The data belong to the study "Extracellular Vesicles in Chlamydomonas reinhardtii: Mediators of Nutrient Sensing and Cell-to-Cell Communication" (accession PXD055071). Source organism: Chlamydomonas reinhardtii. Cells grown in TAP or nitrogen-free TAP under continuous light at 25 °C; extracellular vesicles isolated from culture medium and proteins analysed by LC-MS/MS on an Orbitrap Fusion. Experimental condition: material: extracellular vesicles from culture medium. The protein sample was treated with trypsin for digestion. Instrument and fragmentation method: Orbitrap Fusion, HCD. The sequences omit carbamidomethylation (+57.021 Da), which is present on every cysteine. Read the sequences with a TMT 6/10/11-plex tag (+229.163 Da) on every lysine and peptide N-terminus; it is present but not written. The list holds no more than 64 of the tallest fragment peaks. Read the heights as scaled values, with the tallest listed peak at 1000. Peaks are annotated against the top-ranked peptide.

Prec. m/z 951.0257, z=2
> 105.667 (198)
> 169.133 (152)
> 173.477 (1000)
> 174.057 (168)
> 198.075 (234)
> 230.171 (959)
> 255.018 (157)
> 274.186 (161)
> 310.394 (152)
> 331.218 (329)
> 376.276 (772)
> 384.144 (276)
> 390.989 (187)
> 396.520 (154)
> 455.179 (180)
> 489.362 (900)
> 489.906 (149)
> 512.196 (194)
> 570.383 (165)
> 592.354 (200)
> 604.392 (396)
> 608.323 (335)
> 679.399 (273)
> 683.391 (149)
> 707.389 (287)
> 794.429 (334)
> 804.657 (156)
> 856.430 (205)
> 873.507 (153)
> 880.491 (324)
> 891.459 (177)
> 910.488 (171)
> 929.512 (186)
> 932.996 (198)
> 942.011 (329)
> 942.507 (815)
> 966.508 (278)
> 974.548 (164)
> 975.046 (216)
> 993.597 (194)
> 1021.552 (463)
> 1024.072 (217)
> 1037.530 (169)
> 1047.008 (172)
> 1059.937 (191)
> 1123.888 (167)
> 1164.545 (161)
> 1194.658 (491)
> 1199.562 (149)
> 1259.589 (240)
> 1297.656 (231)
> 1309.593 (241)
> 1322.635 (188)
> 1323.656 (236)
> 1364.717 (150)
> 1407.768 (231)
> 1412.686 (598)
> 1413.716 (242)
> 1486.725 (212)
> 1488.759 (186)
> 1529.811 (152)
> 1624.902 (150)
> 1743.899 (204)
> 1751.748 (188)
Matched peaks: y1 at 376.276 | y2 at 489.362 | y3 at 604.392 | y5 at 880.491 | y6 at 993.597 | y8 at 1194.658 | y10 at 1407.768 | b1 at 331.218 | b3 at 608.323 | b4 at 707.389 | b5 at 794.429 | b7 at 1021.552 | b9 at 1297.656 | b10 at 1412.686 | a4 at 679.399 | precursor-H2O^2 at 942.011 | precursor-NH3^2 at 942.507 | intact tag at 230.171
Call: TYNVSNLFEDIK
Assignment confidence: 99%
PTMs: only the fixed ones; Mass error: +1.1 ppm; Share of listed intensity explained: 47%; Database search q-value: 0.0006; Protein's organism: Chlamydomonas reinhardtii; Measured neutral mass: 1900.037 Da; Order not shown by the fragments: F8-E9